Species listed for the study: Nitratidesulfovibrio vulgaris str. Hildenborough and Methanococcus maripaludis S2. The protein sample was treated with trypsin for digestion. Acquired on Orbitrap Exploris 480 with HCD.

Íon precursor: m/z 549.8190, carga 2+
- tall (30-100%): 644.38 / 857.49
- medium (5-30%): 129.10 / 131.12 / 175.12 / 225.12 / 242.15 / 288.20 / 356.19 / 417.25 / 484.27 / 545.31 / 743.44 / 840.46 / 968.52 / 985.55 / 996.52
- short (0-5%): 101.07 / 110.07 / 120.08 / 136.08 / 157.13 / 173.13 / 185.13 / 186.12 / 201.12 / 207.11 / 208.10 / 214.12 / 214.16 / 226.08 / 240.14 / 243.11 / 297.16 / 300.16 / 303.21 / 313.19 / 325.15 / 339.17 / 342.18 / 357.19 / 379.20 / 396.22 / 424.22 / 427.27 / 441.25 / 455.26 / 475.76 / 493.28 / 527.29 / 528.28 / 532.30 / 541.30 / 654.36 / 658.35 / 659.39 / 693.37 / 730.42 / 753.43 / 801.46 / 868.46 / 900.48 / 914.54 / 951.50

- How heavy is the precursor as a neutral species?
  (m/z − 1.00728) × 2 = 1097.623 Da.

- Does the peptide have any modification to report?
  The answer is no.

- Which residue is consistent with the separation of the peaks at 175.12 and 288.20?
  Measured gap 113.08 versus residue mass 113.08: a match to leucine or isoleucine (L/I).

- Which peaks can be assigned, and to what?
  y1 = 175.12, y2 = 288.20, y3 = 417.25, y4 = 545.31, y5 = 644.38, y6 = 743.44, y7 = 857.49, y8 = 985.55, y8(2+) = 493.28, b2 = 242.15, b3 = 356.19, b4 = 455.26, y4-H2O = 527.29, y4-NH3 = 528.28, y7-NH3 = 840.46, y8-NH3 = 968.52, y8-H2O(2+) = 484.27, b2-NH3 = 225.12, b3-NH3 = 339.17, a2 = 214.16, a4 = 427.27, precursor-NH3(2+) = 541.30, NV-CO internal = 186.12, NV internal = 214.12, QN internal = 243.11, NVV internal = 313.19, QNV internal = 342.18, QNVV internal = 441.25, Q immonium = 101.07

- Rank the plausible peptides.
  IQNVVQELR (99%)
Likely interfering peptide: ADIAALSQGVR (2+), giving b3 = 300.16, y6 = 659.39, y7 = 730.42, y8 = 801.46